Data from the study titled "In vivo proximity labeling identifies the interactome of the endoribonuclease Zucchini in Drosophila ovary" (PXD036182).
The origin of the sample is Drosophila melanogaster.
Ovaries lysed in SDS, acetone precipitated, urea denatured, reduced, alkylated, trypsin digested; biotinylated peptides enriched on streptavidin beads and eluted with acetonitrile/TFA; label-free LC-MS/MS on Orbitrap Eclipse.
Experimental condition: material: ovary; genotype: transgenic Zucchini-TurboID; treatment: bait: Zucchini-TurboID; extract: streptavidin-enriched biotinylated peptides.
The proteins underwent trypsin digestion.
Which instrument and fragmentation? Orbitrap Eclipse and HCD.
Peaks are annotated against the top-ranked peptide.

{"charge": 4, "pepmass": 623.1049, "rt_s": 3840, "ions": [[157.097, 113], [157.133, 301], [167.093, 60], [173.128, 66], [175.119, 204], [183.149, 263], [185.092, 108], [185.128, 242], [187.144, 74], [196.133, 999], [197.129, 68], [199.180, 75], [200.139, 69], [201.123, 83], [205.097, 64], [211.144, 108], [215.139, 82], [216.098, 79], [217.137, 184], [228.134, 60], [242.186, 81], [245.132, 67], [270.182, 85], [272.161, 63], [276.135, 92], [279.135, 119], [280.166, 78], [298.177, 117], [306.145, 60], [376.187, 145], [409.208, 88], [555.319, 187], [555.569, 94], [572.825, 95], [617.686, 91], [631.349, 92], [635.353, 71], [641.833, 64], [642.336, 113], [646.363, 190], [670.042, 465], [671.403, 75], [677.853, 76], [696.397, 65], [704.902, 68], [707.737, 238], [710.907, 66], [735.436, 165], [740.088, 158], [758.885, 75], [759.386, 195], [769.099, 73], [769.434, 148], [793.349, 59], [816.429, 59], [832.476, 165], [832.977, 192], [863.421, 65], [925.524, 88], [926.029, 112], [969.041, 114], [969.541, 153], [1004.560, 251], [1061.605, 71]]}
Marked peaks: 670.042 (y_17+++), 157.133 (a_2), 1004.560 (y_17++), 185.128 (b_2), 707.737 (y_18+++), 175.119 (y_1), 832.977 (y_13++ M+1), 646.363 (y_16+++), 555.319 (y_13+++), 832.476 (y_13++), 735.436 (y_12++), 740.088 (y_19+++), 969.541 (y_16++ M+1), 769.434 (y_20+++ M+1), 298.177 (internal LSP), 969.041 (y_16++), 926.029 (y_15++ M+1), 631.349 (b_12++), 925.524 (y_15++), 280.166 (internal LSP-H2O), 671.403 (y_11++), 769.099 (y_20+++), 272.161 (b_3)
First choice: ALSPIASSVH[+57.0215]QLLLIQAFRPDR
Certainty: 75%
Other possibilities: nothing close
Neutral mass: 2488.390 Da